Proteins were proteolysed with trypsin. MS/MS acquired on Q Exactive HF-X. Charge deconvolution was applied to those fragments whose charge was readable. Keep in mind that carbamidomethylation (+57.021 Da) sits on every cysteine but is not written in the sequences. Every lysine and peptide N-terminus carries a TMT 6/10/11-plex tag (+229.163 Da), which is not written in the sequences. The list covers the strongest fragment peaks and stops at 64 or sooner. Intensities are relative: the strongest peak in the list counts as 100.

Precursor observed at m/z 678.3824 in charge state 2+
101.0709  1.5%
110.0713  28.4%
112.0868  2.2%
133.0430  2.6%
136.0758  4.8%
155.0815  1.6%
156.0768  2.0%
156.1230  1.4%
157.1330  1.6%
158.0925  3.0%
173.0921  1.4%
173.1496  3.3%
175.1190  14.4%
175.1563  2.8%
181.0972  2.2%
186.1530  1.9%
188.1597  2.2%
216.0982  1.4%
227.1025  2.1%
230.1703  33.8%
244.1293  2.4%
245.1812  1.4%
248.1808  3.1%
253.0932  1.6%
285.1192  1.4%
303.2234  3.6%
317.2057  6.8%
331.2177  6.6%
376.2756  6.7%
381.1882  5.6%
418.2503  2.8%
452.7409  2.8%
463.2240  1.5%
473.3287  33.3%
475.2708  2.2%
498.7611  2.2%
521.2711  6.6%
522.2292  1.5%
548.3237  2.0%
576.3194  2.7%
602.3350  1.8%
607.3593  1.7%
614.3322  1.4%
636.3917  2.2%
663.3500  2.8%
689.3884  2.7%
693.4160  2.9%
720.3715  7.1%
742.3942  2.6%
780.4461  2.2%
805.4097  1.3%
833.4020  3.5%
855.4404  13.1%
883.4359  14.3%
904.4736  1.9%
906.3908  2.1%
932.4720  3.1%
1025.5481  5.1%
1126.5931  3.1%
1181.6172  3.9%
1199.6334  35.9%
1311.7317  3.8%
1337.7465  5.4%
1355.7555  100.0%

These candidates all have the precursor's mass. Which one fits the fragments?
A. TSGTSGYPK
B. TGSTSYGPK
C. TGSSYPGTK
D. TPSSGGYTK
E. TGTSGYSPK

A
Matched b and y ions by option: 13 for A, 10 for B, 4 for C, 4 for D and 7 for E.

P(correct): 99%
Explained peaks: {"imm. Y": 136.0758, "tag ion": 230.1703, "a1": 303.2234, "b1": 331.2177, "y1": 376.2756, "b2": 418.2503, "y2": 473.3287, "b3": 475.2708, "a4": 548.3237, "b4": 576.3194, "y3": 636.3917, "b5": 663.3500, "y4": 693.4160, "b6": 720.3715, "y5": 780.4461, "a7": 855.4404, "b7": 883.4359, "y8": 1025.5481, "precursor": 1355.7555}